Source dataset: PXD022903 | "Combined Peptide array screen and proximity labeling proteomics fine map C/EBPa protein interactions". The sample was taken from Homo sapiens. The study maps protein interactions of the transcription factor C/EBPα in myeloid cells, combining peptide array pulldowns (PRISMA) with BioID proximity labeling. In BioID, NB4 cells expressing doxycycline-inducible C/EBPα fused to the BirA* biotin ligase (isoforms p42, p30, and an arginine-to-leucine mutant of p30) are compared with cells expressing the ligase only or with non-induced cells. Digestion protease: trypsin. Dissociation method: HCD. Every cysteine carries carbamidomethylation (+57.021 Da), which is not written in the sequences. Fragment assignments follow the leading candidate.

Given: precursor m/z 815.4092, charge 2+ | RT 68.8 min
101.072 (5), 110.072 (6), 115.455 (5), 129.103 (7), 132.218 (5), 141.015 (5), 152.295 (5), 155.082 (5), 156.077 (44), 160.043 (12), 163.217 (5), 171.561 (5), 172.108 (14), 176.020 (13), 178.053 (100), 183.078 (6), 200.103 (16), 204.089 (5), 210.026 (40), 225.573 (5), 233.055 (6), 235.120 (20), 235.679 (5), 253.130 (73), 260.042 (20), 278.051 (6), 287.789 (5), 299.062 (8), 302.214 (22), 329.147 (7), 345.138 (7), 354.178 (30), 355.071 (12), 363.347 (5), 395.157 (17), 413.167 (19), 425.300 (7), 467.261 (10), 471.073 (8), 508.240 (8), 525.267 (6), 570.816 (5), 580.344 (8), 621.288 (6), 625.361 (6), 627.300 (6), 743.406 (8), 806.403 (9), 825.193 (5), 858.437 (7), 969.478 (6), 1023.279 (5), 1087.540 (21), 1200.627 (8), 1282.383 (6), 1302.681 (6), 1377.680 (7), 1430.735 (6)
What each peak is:
156.077 y(1)
253.130 y(2)
354.178 y(3)
467.261 y(4)
580.344 y(5)
743.406 y(6)
858.437 y(7)
1087.540 y(9)
1200.627 y(10)
1430.735 y(12)
200.103 b(2)
329.147 b(3)
1377.680 b(12)
235.120 y(2)-H2O
969.478 y(8)-NH3
183.078 b(2)-NH3
413.167 b(4)-NH3
525.267 b(5)-H2O
627.300 b(6)-NH3
101.072 a(1)
172.108 a(2)
806.403 p-H2O++
345.138 internal TQD
110.072 imm. H
Best match: QAETLTQDYIITPH (very high)
Modifications: none; Theoretical neutral mass: 1628.8046 Da; Source protein: WD repeat-containing protein 70 (WDR70, Q9NW82)